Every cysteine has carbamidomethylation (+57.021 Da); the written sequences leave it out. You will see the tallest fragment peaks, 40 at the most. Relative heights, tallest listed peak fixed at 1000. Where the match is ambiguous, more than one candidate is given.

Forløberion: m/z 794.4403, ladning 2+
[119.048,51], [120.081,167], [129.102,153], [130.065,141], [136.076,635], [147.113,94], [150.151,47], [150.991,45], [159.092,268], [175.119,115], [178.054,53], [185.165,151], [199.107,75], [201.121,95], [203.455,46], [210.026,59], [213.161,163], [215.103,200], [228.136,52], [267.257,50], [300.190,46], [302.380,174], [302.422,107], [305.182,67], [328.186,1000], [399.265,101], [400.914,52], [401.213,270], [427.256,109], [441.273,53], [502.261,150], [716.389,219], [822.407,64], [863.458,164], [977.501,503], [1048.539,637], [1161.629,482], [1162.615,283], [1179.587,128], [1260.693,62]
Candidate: VDLVLANFTITPER [0.99]
Mods: none; Monoisotopic mass: 1586.8668 Da; Backbone bonds with an ion: 10 of 13; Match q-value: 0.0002; Observed mass: 1586.866 Da
What each peak is:
120.08  imm. F
175.12  y_1
185.17  int LV-CO
199.11  int TP
213.16  int LV
215.10  b_2
300.19  a_3
328.19  b_3
401.21  y_3
427.26  b_4
441.27  int DLVL
502.26  y_4
716.39  y_6
863.46  y_7
977.50  y_8
1048.54  y_9
1161.63  y_10
1260.69  y_11

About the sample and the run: Protease used: trypsin. Spectra were acquired on Orbitrap Fusion. The software merged each recognised isotope cluster into one peak at charge 1.